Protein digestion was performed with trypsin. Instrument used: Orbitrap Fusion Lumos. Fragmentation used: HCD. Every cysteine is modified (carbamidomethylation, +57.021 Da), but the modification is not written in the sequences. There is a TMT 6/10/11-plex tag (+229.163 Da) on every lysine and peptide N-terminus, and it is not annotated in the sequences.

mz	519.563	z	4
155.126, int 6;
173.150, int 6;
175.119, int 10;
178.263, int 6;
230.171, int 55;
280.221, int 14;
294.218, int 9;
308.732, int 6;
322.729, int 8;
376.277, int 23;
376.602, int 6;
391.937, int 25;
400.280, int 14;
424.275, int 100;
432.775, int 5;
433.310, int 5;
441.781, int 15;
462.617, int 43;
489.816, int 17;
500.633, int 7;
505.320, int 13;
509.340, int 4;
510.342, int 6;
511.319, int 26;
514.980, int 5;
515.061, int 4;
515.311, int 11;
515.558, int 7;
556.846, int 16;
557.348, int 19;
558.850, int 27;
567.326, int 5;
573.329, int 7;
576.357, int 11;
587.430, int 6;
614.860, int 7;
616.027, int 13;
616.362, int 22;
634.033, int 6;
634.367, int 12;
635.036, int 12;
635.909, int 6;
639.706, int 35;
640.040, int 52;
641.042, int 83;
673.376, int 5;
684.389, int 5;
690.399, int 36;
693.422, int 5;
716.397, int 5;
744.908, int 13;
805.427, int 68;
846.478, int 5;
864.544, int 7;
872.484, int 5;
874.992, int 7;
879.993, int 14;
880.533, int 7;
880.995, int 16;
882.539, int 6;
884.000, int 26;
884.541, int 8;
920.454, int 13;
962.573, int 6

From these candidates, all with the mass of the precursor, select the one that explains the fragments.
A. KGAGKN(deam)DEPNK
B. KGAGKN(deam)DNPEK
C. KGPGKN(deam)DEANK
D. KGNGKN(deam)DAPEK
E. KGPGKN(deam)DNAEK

Option E, KGPGKN(deam)DNAEK.

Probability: 99%
Peak annotations: y(1) 376.277 | y(2) 505.320 | y(3) 576.357 | y(4) 690.399 | y(5) 805.427 | y(6) 920.454 | y(9)(2+) 716.397 | y(10)(2+) 744.908 | b(1) 587.430 | b(1)(2+) 294.218 | b(2)(2+) 322.729 | b(6)(2+) 635.909 | b(6)(3+) 424.275 | b(7)(2+) 693.422 | b(7)(3+) 462.617 | b(8)(3+) 500.633 | b(10)(3+) 567.326 | y(4)-NH3 673.376 | prec-H2O(4+) 515.061 | prec-NH3(4+) 515.311 | intact tag 230.171 | prec-NH3(4+) M+1 515.558